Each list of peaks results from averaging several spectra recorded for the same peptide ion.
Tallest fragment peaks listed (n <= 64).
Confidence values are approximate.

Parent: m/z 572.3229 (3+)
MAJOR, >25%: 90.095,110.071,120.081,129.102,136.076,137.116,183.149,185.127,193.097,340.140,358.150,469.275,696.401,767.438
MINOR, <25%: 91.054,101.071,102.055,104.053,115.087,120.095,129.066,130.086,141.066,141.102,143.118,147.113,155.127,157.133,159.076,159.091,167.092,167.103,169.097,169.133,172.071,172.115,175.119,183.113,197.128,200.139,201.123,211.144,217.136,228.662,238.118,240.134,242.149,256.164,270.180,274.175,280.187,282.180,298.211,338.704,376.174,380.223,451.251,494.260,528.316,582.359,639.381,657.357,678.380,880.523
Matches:
- GYHK[+8.0142]PIMLAGGIGNIR[+10.0083]: 99%
PTMs: a heavy SILAC label on K4 and a heavy SILAC label on R16; Formula: C64[13C]12H125N17[15N]6O19S; Calculated monoisotopic mass: 1713.9467 Da; Cleavages seen: 10 of 15; Order not shown by the fragments: G1-H3, P5-M7, G13-N14
Peak annotations: [(110.07, "H immonium"), (696.40, "y7"), (136.08, "Y immonium"), (767.44, "y8"), (469.28, "y4"), (185.13, "y1"), (193.10, "a2"), (358.15, "b3"), (340.14, "b3-H2O"), (183.15, "internal PI-CO"), (104.05, "M immonium"), (274.18, "internal HK[+8.0142]"), (639.38, "y6"), (211.14, "internal PI"), (880.52, "y9"), (494.26, "b4"), (101.07, "internal AG-CO"), (242.15, "internal LAG"), (582.36, "y5"), (172.07, "internal GN"), (298.21, "y2"), (129.07, "internal AG")]

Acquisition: The specimen is from Escherichia coli. Fragmentation was carried out by HCD.